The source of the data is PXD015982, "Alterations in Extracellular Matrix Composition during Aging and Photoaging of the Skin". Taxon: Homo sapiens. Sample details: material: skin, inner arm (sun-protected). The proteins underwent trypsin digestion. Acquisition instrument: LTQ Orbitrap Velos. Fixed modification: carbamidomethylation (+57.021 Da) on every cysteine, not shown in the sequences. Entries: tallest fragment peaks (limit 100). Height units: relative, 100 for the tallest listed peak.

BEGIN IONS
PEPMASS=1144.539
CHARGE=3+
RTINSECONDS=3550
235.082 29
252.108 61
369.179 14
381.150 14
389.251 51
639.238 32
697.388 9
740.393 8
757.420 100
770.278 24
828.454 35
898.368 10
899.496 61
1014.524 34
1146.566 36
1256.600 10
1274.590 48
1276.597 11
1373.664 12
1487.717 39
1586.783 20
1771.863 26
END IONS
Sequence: NHEEEMKEFSSQLAGQVNVEMDAAPGVDLTR, very likely, 90%
Modified residues: none; Chemical formula: C143H227N41O53S2; Backbone bonds with an ion: 15 of 30; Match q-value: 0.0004; Protein match: Keratin, type I cytoskeletal 15 (KRT15, P19012); Residues: 243-273; Observed mass: 3430.595 Da; Order not shown by the fragments: N1-H2, E8-A14, G15-Q16, E20-M21, P25-D28, L29-R31
Explained peaks:
- 235.082: b2-17
- 252.108: b2
- 369.179: internal PGVD
- 381.150: b3
- 389.251: y3
- 639.238: b5
- 740.393: y7-17
- 757.420: y7
- 770.278: b6
- 828.454: y8
- 898.368: b7
- 899.496: y9
- 1014.524: y10
- 1256.600: y12-18
- 1274.590: y12
- 1373.664: y13
- 1487.717: y14
- 1586.783: y15
- 1771.863: y17